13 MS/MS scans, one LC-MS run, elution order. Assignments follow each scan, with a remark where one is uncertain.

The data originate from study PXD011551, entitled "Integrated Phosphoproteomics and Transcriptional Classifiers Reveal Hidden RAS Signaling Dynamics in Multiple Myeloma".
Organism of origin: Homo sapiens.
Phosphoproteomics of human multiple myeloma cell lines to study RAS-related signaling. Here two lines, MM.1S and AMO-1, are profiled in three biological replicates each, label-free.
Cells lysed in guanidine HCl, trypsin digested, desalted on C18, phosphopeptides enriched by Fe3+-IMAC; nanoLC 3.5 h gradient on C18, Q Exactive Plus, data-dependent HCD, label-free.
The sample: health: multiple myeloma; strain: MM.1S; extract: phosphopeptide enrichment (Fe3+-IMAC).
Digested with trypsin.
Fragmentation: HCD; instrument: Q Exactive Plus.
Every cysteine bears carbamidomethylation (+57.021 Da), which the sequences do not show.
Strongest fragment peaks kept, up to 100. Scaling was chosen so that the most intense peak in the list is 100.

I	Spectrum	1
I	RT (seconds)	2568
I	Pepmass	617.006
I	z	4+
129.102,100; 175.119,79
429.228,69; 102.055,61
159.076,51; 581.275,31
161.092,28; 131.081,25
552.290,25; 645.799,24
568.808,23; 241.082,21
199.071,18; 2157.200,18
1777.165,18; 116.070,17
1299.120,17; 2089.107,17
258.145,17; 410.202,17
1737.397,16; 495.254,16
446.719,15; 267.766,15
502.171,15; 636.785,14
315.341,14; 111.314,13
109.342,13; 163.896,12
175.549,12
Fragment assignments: y1 +R 175.119 | y8^2 495.254 | y10^2 +GD 581.275 | y11^2 +E 645.799 | b2 +TG 159.076 | b3 +V 258.145 | y7-NH3^2 429.228 | a2 131.081 | imm. E 102.055
Sequence: TGVTSTS(+79.97)DSEEEGDDQEGEKKR picked at isotope +1 (speculative, 25%); or TGVTSTSDS(+79.97)EEEGDDQEGEKKR picked at isotope +1 (speculative, 20%); or TGVTS(+79.97)TSDSEEEGDDQEGEKKR picked at isotope +1 (speculative, 20%); or TGVTST(+79.97)SDSEEEGDDQEGEKKR picked at isotope +1 (speculative, 15%)

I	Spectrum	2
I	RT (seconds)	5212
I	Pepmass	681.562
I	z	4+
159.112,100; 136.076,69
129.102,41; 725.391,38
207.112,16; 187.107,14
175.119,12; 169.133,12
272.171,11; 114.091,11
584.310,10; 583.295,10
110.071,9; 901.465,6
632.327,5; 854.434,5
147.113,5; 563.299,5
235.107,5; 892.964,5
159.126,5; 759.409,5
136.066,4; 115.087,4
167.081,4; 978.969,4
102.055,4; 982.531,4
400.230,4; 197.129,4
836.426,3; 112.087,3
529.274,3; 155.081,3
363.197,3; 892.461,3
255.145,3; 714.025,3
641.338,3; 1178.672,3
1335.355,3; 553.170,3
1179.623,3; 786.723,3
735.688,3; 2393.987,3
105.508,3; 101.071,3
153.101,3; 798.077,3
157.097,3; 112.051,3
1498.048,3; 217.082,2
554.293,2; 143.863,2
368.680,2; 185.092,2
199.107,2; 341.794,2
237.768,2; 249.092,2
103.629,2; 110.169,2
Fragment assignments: y1 +R 175.119 | y2 +P 272.171 | y3 +Q 400.230 | y4 +E 529.274 | y6 +PV 725.391 | y6^2 363.197 | y7 +E 854.434 | y8 +K 982.531 | b2 +SV 187.107 | y2-NH3 255.145 | y7-H2O 836.426 | y13-H3PO4^2 759.409 | y15-H3PO4^2 892.461 | a2 159.112 | internal PV-CO 169.133 | internal PV 197.129 | internal YA-CO 207.112 | internal YA 235.107 | imm. Q 101.071 | imm. E 102.055 | imm. H 110.071 | imm. R-NH3 112.087 | imm. Y 136.076 | y15-H3PO4^2 iso1 892.964
Sequence: SVYATM(+15.99)GDHENRS(+79.97)PVKEPVEQPR picked at isotope +1 (good, 90%); or SVY(+79.97)ATM(+15.99)GDHENRSPVKEPVEQPR picked at isotope +1 (speculative, 5%)
Order taken from the database: S1-V2, Y3-V15, P18-V19

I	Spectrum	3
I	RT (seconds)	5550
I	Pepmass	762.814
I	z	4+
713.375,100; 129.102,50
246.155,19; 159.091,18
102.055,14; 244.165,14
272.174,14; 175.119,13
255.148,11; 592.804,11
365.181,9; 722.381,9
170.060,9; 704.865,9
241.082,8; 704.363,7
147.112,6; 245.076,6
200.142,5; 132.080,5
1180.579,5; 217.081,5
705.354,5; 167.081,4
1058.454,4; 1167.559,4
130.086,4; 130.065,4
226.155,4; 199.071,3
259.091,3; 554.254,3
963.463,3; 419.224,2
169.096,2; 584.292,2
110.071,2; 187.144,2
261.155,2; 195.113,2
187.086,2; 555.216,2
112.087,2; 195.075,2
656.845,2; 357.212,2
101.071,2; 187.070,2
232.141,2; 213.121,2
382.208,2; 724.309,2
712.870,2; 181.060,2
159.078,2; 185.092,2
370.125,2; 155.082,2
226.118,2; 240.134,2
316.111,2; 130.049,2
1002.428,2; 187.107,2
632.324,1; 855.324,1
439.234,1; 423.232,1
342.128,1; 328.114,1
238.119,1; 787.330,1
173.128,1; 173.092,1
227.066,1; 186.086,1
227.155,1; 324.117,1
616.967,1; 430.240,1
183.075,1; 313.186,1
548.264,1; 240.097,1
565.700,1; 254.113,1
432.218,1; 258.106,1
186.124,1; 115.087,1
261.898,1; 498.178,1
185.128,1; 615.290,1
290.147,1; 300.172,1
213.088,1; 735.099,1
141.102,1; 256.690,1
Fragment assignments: y1 +K 147.112 | y2 +N 261.155 | y4 +GT 419.224 | y5 +E 548.264 | y9 963.463 | b3 +KVE 357.212 | b5 +EE 615.290 | b9 1058.454 | y1-H2O 129.102 | y1-NH3 130.086 | y3-NH3^2 173.092 | imm. Q 101.071 | imm. E 102.055
Sequence: KVEEEQEADEEDVS(+79.97)EEEAESKEGTNK picked at isotope +1 (fair, 70%); or KVEEEQEADEEDVSEEEAES(+79.97)KEGTNK picked at isotope +1 (speculative, 10%)

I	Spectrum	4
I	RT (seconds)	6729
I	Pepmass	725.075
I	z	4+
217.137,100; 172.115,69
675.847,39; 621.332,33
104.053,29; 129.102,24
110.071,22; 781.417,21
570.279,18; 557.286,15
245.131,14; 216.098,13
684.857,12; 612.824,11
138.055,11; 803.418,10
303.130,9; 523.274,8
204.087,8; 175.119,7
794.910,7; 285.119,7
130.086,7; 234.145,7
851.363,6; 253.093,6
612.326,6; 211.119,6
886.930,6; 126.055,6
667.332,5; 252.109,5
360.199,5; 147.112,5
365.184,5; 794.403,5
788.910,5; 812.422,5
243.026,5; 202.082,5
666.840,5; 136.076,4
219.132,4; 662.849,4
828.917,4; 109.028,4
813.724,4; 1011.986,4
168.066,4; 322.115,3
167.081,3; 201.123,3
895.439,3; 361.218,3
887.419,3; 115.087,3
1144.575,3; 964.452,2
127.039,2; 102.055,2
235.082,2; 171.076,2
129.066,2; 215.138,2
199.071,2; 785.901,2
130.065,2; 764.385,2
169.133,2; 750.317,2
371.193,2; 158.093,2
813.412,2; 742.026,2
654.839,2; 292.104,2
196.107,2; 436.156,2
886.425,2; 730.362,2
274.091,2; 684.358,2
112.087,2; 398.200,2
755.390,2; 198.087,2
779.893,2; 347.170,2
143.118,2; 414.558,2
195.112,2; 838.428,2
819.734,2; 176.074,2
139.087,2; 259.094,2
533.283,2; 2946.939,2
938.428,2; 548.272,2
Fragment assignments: y1 +K 147.112 | y2 +S 234.145 | y5 +TST 523.274 | y11^2 621.332 | y11^3 414.558 | b2 +MI 245.131 | y1-H2O 129.102 | y1-NH3 130.086 | y11-H2O^2 612.326 | y11-NH3^2 612.824 | y12-H3PO4^2 662.849 | y15-H3PO4^2 803.418 | a2 217.137 | internal TNS-H2O 285.119 | internal TNS 303.130 | imm. M 104.053 | imm. H 110.071 | imm. R-NH3 112.087
Sequence: MITNSLNHDS(+79.97)PPST(+79.97)PPRRPDTSTSK picked at isotope +1 (fair, 80%)

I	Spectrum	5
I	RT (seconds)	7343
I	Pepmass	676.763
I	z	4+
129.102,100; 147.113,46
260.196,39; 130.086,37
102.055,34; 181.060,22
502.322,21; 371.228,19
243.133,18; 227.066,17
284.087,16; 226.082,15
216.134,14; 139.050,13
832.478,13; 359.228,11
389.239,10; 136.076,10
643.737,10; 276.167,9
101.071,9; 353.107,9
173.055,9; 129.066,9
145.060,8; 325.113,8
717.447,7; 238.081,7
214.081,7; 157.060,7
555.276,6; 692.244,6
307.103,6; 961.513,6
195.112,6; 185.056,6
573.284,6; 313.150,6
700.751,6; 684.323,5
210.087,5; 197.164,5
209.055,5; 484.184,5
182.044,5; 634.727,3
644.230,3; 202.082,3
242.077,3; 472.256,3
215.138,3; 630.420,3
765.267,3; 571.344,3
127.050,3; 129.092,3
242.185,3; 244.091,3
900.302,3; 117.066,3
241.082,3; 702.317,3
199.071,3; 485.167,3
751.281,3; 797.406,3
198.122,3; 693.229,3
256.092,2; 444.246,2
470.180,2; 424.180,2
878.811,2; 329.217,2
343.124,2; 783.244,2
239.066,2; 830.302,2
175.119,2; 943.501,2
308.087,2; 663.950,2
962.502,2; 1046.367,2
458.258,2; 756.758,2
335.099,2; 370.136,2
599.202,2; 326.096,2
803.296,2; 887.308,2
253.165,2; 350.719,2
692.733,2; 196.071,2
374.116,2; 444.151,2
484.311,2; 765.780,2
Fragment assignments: y1 +K 147.113 | y2 +L 260.196 | y3 +E 389.239 | y4 +I 502.322 | y5 +K 630.420 | y6 +S 717.447 | y6^2 359.228 | y7 +D 832.478 | y8 +E 961.513 | b2 +QN(+0.98) 244.091 | y1-H2O 129.102 | y1-NH3 130.086 | y2-H2O 242.185 | y3-H2O 371.228 | y4-H2O 484.311 | y6-NH3^2 350.719 | y8-H2O 943.501 | y8-H2O^2 472.256 | b2-H2O 226.082 | b2-NH3 227.066 | b3-NH3 284.087 | b4-H3PO4 370.136 | b5-H3PO4 484.184 | b6-H3PO4 599.202 | a1 101.071 | internal SKI 329.217 | internal EED 374.116 | internal DSKI 444.246 | internal SKIE 458.258 | imm. E 102.055 | imm. Y 136.076
Sequence: QN(+0.98)GS(+79.97)NDSDRY(+79.97)SDNEEDSKIELK (good, 90%)
Order taken from the database: Q1-N2, G3-E14

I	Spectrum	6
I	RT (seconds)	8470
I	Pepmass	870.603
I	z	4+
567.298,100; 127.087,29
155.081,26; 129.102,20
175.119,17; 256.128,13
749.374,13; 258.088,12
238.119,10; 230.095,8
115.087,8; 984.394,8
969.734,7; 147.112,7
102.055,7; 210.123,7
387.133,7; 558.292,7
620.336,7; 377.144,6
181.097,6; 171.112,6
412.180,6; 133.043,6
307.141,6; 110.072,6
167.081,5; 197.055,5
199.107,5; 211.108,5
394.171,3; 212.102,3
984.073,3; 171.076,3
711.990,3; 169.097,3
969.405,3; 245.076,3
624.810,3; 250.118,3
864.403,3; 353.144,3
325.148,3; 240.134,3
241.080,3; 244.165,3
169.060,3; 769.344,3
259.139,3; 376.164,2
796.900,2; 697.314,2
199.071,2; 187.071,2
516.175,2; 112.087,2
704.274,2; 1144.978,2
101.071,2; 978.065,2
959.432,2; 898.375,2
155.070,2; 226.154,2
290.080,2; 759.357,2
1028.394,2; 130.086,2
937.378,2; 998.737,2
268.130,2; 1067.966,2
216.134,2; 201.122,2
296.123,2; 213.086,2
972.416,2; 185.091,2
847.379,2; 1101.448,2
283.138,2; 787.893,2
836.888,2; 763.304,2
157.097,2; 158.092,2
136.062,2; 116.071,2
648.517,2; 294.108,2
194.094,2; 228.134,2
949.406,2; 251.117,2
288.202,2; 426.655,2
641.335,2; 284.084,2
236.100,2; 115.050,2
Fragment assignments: y1 +R 175.119 | y6 620.336 | y7 +E 749.374 | y8 +D 864.403 | y10^2 +LR 567.298 | y11^2 +D 624.810 | y14^2 +RTS 796.900 | b2 +GP 155.081 | b3 +T 256.128 | y1-NH3 158.092 | y2-NH3 259.139 | y8-NH3 847.379 | y10-H2O^2 558.292 | y14-H2O^2 787.893 | y19-NH3^2 1067.966 | b3-H2O 238.119 | b4-H2O 325.148 | b5-H3PO4 412.180 | a2 127.087 | a3 228.134 | internal EG-H2O 169.060 | internal PT-CO 171.112 | internal PT-H2O 181.097 | internal EG 187.071 | internal PT 199.107 | internal VT 201.122 | internal PC-CO 230.095 | internal DE 245.076 | internal PC 258.088 | internal CE 290.080 | internal PCE 387.133 | internal PCEE 516.175 | imm. E 102.055 | imm. R-NH3 112.087 | imm. C(cam) 133.043
Sequence: GPTSS(+79.97)PCEEEGDEGEEDRTSDLRDEASSVTR picked at isotope +2 (tentative, 50%); or GPTS(+79.97)SPCEEEGDEGEEDRTSDLRDEASSVTR picked at isotope +2 (speculative, 15%); or GPTSSPCEEEGDEGEEDRTS(+79.97)DLRDEASSVTR picked at isotope +2 (speculative, 10%); or GPTSSPCEEEGDEGEEDRT(+79.97)SDLRDEASSVTR picked at isotope +2 (speculative, 10%)

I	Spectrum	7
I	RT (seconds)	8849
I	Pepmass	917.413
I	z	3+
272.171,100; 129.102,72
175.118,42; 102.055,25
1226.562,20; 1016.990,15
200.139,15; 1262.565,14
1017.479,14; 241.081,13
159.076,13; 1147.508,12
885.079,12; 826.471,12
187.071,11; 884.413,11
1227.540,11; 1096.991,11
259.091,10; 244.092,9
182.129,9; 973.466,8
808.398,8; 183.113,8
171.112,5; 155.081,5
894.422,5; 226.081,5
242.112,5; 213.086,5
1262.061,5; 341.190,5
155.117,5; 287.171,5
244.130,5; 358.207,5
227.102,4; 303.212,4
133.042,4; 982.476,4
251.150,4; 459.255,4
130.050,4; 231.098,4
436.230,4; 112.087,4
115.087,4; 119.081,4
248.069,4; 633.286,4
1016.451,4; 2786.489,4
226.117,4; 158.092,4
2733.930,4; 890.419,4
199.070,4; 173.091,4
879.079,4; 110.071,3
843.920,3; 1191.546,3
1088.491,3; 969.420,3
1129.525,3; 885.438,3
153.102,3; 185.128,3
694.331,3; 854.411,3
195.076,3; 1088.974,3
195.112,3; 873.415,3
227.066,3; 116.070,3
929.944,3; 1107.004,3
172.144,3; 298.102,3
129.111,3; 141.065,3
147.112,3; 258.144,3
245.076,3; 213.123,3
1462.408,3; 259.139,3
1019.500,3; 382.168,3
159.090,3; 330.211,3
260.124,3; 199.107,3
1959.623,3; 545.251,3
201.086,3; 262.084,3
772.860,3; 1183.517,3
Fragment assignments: y1 +R 175.118 | y2 +P 272.171 | y7 969.420 | b2 +KA 200.139 | b3 +S 287.171 | b4 +A 358.207 | b5 +T 459.255 | b14^2 633.286 | y1-NH3 158.092 | y3-H3PO4 341.190 | y7-H3PO4^2 436.230 | y9-H3PO4 1129.525 | y15-H3PO4^2 808.398 | y18-H3PO4^2 929.944 | y19-H3PO4^2 973.466 | y20-H3PO4^2 1016.990 | y21-H3PO4^2 1096.991 | y24-H3PO4^2 1226.562 | b2-H2O 182.129 | b2-NH3 183.113 | b12-H2O^2 545.251 | b23-NH3^2 1147.508 | a2 172.144 | a4 330.211 | prec-H3PO4^3 884.413 | internal AS-H2O 141.065 | internal AT-H2O 155.081 | internal AS 159.076 | internal GL 171.112 | internal AT 173.091 | internal ATA-H2O 226.117 | internal EE-CO 231.098 | internal EE-H2O 241.081 | internal SAT-H2O 242.112 | internal ATA 244.130 | internal CS 248.069 | internal SGL 258.144 | internal EE 259.091 | internal SAT 260.124 | internal TC 262.084 | imm. E 102.055 | imm. R-NH3 112.087 | imm. C(cam) 133.042 | imm. W 159.090
Sequence: KASATCSSATAAASSGLEEWTSRS(+79.97)PR picked at isotope +1 (good, 95%)
Order taken from the database: K1-A2, C6-S14, S15-E19, W20-S24

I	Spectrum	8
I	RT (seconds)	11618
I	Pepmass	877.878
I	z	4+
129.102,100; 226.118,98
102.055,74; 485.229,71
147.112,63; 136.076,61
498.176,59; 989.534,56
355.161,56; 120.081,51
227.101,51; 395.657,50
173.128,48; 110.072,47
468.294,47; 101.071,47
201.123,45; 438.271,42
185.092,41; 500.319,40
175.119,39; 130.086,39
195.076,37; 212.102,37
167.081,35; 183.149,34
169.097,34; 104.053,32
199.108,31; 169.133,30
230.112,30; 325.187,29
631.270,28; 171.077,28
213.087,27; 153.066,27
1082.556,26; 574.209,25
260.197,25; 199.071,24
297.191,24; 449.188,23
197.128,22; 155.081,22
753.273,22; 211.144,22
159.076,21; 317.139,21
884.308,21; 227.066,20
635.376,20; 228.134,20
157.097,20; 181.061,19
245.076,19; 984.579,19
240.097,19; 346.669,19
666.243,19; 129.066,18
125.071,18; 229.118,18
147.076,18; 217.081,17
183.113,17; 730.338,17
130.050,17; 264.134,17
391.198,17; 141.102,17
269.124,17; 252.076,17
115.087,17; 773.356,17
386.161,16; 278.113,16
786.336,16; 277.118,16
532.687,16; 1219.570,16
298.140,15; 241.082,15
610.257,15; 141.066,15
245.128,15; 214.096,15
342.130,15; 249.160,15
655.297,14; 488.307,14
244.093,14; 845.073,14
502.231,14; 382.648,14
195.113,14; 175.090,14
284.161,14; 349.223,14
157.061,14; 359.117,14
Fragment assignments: y1 +K 147.112 | y2 +I 260.197 | y4 +EV 488.307 | y5 +F 635.376 | y8 +PEQ 989.534 | b2 +RC 317.139 | y1-H2O 129.102 | y1-NH3 130.086 | b3-H3PO4 386.161 | b4-H3PO4 485.229 | b5-H3PO4 666.243 | b6-H3PO4 753.273 | b7-H3PO4 884.308 | imm. Q 101.071 | imm. E 102.055 | imm. M 104.053 | imm. F 120.081
Sequence: RCS(+79.97)VT(+79.97)SMESTVSSGTQTTVQDDPEQFEVIK picked at isotope +2 (speculative, 35%); or RCS(+79.97)VTS(+79.97)MESTVSSGTQTTVQDDPEQFEVIK picked at isotope +2 (speculative, 35%); or RCS(+79.97)VTSMES(+79.97)TVSSGTQTTVQDDPEQFEVIK picked at isotope +2 (speculative, 10%)

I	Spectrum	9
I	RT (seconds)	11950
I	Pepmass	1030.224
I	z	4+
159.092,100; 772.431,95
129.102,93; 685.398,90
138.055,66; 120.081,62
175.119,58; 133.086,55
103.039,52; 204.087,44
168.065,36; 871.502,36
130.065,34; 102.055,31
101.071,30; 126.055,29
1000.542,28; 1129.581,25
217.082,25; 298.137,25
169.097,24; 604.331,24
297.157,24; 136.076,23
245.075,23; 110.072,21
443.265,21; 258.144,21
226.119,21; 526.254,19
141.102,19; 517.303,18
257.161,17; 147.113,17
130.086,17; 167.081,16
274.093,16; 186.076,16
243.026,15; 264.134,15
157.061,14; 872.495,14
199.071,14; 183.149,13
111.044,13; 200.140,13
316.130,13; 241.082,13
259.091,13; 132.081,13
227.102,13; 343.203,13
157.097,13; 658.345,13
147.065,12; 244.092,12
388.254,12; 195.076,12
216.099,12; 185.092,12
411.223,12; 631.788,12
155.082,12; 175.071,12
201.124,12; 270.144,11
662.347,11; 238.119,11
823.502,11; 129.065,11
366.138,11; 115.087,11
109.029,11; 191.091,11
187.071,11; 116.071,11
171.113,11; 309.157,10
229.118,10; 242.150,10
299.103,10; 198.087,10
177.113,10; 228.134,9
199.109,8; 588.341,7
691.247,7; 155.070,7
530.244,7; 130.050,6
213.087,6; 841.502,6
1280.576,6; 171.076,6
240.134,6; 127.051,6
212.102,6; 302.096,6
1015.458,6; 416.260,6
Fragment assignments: y1 +R 175.119 | y4 +AAV 416.260 | y5 +T 517.303 | y6 +A 588.341 | y7 +P 685.398 | y7^2 343.203 | y8 +S 772.431 | y9 +V 871.502 | y10 +E 1000.542 | y11 +E 1129.581 | b2 +SS 175.071 | b7 691.247 | y2-NH3 257.161 | b2-H2O 157.061 | b25-H3PO4^2 1280.576 | internal AAV 242.150 | internal TPA 270.144 | internal PAQ 297.157 | internal PAE 298.137 | internal PAEL 411.223 | internal PAELD 526.254 | imm. Q 101.071 | imm. E 102.055 | imm. W 159.092
Sequence: SSQDGDTPAQAS(+79.97)PPEEKVPAELDEVGSWEEVSPATAAVR picked at isotope +1 (fair, 75%); or SSQDGDT(+79.97)PAQASPPEEKVPAELDEVGSWEEVSPATAAVR picked at isotope +1 (speculative, 10%)

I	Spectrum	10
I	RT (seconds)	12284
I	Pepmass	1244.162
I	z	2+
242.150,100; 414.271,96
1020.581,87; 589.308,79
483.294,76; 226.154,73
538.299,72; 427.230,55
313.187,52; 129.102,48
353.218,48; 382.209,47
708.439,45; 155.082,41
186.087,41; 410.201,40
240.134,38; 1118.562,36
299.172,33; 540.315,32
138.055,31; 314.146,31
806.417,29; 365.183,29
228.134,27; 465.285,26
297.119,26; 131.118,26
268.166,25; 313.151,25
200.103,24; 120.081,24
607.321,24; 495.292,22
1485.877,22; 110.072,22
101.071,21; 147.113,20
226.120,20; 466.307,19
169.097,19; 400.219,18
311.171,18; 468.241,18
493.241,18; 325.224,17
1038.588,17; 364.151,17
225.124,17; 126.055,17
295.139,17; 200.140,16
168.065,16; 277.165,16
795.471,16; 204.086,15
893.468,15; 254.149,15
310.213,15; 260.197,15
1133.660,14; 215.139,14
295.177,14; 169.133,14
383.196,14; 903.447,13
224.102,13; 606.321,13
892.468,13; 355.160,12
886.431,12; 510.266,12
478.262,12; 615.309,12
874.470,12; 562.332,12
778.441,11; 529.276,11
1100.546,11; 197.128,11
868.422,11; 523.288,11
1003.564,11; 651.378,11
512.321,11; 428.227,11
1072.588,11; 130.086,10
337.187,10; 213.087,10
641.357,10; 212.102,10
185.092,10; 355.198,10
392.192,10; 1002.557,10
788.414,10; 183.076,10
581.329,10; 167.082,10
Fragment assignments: y1 +K 147.113 | y2 +L 260.197 | y4 +PG 414.271 | y7 +PKS(+79.97) 806.417 | y11 1118.562 | b2 +LQ 242.150 | b3 +A 313.187 | b4 +N 427.230 | b5 +L 540.315 | b6 +T 641.357 | y1-H2O 129.102 | y1-NH3 130.086 | y5-H3PO4 483.294 | y7-H3PO4 708.439 | y8-H3PO4 795.471 | y11-H3PO4 1020.581 | y11-H2O 1100.546 | y12-H3PO4 1133.660 | y12-H2O^2 607.321 | y16-H3PO4 1485.877 | b2-NH3 225.124 | b3-H2O 295.177 | b4-NH3 410.201 | b5-NH3 523.288 | b8-NH3 886.431 | a5 512.321 | internal PGA 226.120 | internal PAA 240.134 | internal LPG 268.166 | internal ANL 299.172 | internal PGAS 313.151 | internal QAN 314.146 | internal PAAL 353.218 | internal DPAA 355.160 | internal TFD 364.151 | internal ANLT 400.219 | internal PGASPK 538.299 | imm. Q 101.071 | imm. F 120.081
Sequence: LQANLTFDPAALLPGASPKS(+79.97)PGLK picked at isotope +1 (firm, 99%)
Order taken from the database: L1-Q2, F7-L13, P14-S17, P18-S20, P21-G22

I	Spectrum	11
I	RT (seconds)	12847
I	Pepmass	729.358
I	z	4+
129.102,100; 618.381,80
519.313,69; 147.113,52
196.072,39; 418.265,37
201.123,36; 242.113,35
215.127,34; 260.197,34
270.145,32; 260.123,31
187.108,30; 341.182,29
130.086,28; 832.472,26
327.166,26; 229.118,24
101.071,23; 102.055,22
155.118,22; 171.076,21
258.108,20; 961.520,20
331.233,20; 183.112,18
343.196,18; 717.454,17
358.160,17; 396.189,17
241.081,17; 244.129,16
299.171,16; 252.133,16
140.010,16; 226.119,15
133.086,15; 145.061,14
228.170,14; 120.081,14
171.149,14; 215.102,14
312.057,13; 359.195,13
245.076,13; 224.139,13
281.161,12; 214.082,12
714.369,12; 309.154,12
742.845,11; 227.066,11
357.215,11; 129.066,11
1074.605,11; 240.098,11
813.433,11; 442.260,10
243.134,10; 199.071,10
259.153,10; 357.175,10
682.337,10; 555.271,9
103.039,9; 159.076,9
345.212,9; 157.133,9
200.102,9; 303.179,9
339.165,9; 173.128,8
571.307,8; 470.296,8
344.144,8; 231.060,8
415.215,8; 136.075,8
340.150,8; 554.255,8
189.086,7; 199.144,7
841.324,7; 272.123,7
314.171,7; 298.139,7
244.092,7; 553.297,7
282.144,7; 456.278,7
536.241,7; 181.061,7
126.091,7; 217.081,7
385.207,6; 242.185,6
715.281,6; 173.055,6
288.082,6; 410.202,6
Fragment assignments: y1 +K 147.113 | y2 +I 260.197 | y3 +A 331.233 | y4 +S 418.265 | y5 +T 519.313 | y6 +V 618.381 | y7 +V 717.454 | y8 +D 832.472 | y9 +E 961.520 | y10 +L 1074.605 | b2 +GS 145.061 | b3 +S(+79.97) 312.057 | y1-H2O 129.102 | y1-NH3 130.086 | y2-H2O 242.185 | y4-NH3^2 201.123 | b3-H3PO4 214.082 | b4-H3PO4 327.166 | internal TSA-H2O 242.113 | internal DGA 244.092 | internal TSA 260.123 | internal DDG 288.082 | internal DVV 314.171 | internal QEV-H2O 339.165 | internal LED-H2O 340.150 | internal VKD 343.196 | internal EDV 344.144 | internal QEV 357.175 | internal KDI 357.215 | internal LED 358.160 | internal LSGT 359.195 | internal EVVK 456.278 | internal KDIL 470.296 | imm. Q 101.071 | imm. E 102.055
Sequence: GSS(+79.97)LSGTDDGAQEVVKDILEDVVTSAIK picked at isotope +1 (tentative, 60%); or GSSLS(+79.97)GTDDGAQEVVKDILEDVVTSAIK picked at isotope +1 (speculative, 10%); or GSSLSGT(+79.97)DDGAQEVVKDILEDVVTSAIK picked at isotope +1 (speculative, 10%); or GS(+79.97)SLSGTDDGAQEVVKDILEDVVTSAIK picked at isotope +1 (speculative, 5%)

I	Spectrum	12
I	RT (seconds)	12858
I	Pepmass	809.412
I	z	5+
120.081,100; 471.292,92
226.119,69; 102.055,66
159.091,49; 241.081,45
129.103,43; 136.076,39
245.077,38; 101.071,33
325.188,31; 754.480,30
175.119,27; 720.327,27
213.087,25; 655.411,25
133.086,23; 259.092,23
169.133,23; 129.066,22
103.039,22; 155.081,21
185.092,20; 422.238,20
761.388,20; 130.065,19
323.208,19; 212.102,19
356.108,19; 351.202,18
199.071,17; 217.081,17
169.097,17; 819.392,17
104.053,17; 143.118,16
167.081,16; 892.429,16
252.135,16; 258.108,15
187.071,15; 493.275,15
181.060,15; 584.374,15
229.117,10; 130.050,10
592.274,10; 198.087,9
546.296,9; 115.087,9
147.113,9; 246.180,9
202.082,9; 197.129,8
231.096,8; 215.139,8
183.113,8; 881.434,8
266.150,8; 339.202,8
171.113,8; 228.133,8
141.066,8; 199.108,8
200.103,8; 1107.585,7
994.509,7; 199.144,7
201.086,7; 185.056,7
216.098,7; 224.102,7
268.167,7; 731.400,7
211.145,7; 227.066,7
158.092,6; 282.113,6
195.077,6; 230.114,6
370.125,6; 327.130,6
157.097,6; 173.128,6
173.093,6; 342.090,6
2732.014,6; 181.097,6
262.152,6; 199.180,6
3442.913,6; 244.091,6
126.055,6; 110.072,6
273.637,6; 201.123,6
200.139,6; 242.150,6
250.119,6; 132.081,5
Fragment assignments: y1 +K 147.113 | y2 +V 246.180 | y4 +PQ 471.292 | y5 +L 584.374 | y6 +A 655.411 | y7 +V 754.480 | b2 +EG 187.071 | b3 +A 258.108 | y1-H2O 129.103 | b4-H2O 327.130 | a1 102.055 | a3 230.114 | internal GAS-H2O 198.087 | internal GAS 216.098 | internal VAA 242.150 | internal PGP 252.135 | internal PVA 268.167 | internal PVQ 325.188 | internal LPQ 339.202 | internal VPGP 351.202 | internal PGPVA 422.238 | internal PGPVAA 493.275 | imm. Q 101.071 | imm. W 159.091
Sequence: EGASS(+79.97)PVQVPGPVAASTEALLQEAQCSGLSWVVALPQVK picked at isotope +2 (tentative, 45%); or EGAS(+79.97)SPVQVPGPVAASTEALLQEAQCSGLSWVVALPQVK picked at isotope +2 (speculative, 10%)

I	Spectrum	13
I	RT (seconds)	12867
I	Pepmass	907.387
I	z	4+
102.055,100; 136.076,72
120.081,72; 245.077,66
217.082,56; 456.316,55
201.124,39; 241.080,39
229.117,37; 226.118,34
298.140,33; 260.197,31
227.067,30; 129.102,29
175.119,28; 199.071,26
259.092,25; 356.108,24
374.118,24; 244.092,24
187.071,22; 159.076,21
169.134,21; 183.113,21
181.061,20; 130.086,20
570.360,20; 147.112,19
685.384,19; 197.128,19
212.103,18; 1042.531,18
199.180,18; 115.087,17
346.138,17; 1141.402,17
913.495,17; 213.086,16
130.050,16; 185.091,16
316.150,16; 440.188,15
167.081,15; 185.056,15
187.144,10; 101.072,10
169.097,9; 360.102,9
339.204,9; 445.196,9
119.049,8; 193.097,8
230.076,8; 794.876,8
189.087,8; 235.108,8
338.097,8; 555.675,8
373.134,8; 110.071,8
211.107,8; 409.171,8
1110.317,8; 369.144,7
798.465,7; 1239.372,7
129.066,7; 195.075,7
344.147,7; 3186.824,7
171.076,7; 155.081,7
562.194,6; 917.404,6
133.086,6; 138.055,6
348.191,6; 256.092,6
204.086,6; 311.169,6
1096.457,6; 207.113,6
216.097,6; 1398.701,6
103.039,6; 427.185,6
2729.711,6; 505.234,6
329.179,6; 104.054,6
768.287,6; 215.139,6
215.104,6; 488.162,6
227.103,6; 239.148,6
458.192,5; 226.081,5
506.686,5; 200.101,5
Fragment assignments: y1 +K 147.112 | y2 +L 260.197 | y4 +PV 456.316 | y5 +N 570.360 | y6 +D 685.384 | y7 +L 798.465 | y8 +D 913.495 | y9 +E 1042.531 | y12 +LDQ 1398.701 | b2 +TG 159.076 | b3 +G 216.097 | b7 458.192 | y1-H2O 129.102 | y1-NH3 130.086 | b6-H2O 369.144 | b7-H2O 440.188 | b13-H3PO4 1110.317 | b14-H3PO4 1239.372 | internal EVS-H2O 298.140 | internal NPV 311.169 | internal EVS 316.150 | internal DEV 344.147 | internal SFI 348.191 | internal EDE-H2O 356.108 | internal DED 360.102 | internal DQE 373.134 | internal EDE 374.118 | internal DQED 488.162 | imm. Q 101.072 | imm. E 102.055 | imm. F 120.081
Sequence: TGGGGGAS(+79.97)GS(+79.97)DEDEVSEVESFILDQEDLDNPVLK picked at isotope +1 (tentative, 50%); or TGGGGGASGS(+79.97)DEDEVS(+79.97)EVESFILDQEDLDNPVLK picked at isotope +1 (speculative, 15%); or TGGGGGASGS(+79.97)DEDEVSEVES(+79.97)FILDQEDLDNPVLK picked at isotope +1 (speculative, 10%); or TGGGGGAS(+79.97)GSDEDEVS(+79.97)EVESFILDQEDLDNPVLK picked at isotope +1 (speculative, 5%)